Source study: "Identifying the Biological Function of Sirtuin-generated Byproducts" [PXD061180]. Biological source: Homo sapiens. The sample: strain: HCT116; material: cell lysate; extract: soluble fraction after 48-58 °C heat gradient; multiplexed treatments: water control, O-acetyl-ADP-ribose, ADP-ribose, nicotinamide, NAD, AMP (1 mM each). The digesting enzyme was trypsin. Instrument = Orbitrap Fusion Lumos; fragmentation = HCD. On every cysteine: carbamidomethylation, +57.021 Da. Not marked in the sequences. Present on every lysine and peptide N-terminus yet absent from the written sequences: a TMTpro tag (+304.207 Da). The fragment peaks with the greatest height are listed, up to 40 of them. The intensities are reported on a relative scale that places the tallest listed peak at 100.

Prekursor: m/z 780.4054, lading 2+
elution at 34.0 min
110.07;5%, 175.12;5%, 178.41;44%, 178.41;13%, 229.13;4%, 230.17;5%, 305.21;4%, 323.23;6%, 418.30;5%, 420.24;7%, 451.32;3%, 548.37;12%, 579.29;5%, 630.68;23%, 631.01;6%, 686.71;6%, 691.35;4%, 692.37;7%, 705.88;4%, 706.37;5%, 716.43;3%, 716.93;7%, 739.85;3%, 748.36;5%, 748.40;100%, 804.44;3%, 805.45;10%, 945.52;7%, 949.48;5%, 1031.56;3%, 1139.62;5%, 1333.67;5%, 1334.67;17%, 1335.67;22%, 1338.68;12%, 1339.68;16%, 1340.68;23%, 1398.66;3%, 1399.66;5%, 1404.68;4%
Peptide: CNLITGM(+15.99)FQR
Probability correct: 60%
Alternatives: other 40%
Observed mass: 1558.796 Da
Annotated peaks:
  175.12 y1 +R
  579.29 b2 +CN
  692.37 b3 +L
  805.45 b4 +I
  691.35 y6-CH4SO
  804.44 y7-CH4SO
  1031.56 y9-CH4SO
  945.52 b6-H2O
  748.40 precursor-CH4SO++
  305.21 cleaved tag